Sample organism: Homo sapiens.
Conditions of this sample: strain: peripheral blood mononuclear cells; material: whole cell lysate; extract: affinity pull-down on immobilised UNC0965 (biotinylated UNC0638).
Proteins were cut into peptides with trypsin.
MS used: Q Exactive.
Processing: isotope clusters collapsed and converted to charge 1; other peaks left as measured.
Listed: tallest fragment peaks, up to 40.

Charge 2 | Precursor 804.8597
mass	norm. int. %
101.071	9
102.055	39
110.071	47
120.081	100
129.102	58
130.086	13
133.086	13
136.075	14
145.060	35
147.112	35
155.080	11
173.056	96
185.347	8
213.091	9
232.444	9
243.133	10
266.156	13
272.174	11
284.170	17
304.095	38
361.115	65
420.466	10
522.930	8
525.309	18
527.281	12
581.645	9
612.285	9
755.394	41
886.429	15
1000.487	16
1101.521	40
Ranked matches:
1. (+43.01)-EMGFTNMTEIQHK	highly likely, 90%
Molecular formula: C67H105N19O23S2 | Monoisotopic mass: 1607.7072 Da | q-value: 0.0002 | From protein: ATP-dependent RNA helicase DDX18 (DDX18, Q9NVP1) | Residues: 196-208 | Species: Homo sapiens | Residues the ladder does not order: T8-E9, I10-Q11
Explained peaks: 147.112 -> y1 +K; 284.170 -> y2 +H; 525.309 -> y4 +IQ; 755.394 -> y6 +TE; 886.429 -> y7 +M; 1000.487 -> y8 +N; 1101.521 -> y9 +T; 173.056 -> b1 +(+43.01)-E; 304.095 -> b2 +M; 361.115 -> b3 +G; 129.102 -> y1-H2O; 130.086 -> y1-NH3; 145.060 -> a1; 243.133 -> int EI; 101.071 -> immonium Q; 102.055 -> immonium E; 110.071 -> immonium H; 120.081 -> immonium F